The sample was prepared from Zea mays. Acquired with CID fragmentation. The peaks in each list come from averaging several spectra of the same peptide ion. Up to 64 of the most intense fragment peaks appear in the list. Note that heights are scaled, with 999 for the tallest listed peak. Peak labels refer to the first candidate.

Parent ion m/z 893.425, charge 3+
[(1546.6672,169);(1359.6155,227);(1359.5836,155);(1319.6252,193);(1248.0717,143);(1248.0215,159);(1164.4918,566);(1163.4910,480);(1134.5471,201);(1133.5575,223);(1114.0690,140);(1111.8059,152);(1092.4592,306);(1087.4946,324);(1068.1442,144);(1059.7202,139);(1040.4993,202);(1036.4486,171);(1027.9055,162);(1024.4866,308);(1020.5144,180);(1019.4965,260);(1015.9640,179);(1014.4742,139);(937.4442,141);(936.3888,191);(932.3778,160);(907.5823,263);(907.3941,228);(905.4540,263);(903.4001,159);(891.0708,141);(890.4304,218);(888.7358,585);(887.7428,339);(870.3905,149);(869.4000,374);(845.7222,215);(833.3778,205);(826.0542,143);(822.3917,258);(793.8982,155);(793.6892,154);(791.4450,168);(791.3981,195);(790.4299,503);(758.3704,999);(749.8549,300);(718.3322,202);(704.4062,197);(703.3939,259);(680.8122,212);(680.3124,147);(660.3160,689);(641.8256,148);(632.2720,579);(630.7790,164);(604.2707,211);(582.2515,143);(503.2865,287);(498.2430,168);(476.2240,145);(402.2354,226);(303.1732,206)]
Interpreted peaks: y3 +GAR = 303.1732, y4 +V = 402.2354, y5 +T = 503.2865, y7 +SL = 703.3939, y8 +S = 790.4299, y9 +D = 905.4540, y10 +N = 1019.4965, y11 +N = 1133.5575, y12 +W = 1319.6252, y12++ = 660.3160, y14++ +PV = 758.3704, y15++ +A = 793.8982, y16++ +G = 822.3917, b5 = 632.2720, b10 = 1092.4592, b11 +A = 1163.4910, b13 +PV = 1359.6155, y14-NH3++ = 749.8549, a5 = 604.2707, precursor-NH3+++ = 887.7428, y7 isotope = 704.4062, y8 isotope = 791.4450, y10 isotope = 1020.5144, y11 isotope = 1134.5471, b11 isotope = 1164.4918
Best hit: NAPYWTTNSGAPVWNNDSSLTVGAR (prob. 99%)
PTMs: none
Formula: C117H172N34O39
Theoretical neutral mass: 2677.2521 Da
Backbone bonds with an ion: 13 of 24
From protein: Catalase isozyme 2 (CAT2, P12365)
Residues: 13-37
Residues the ladder does not order: N1-W5, T6-S9, P12-V13, S19-L20, G23-R25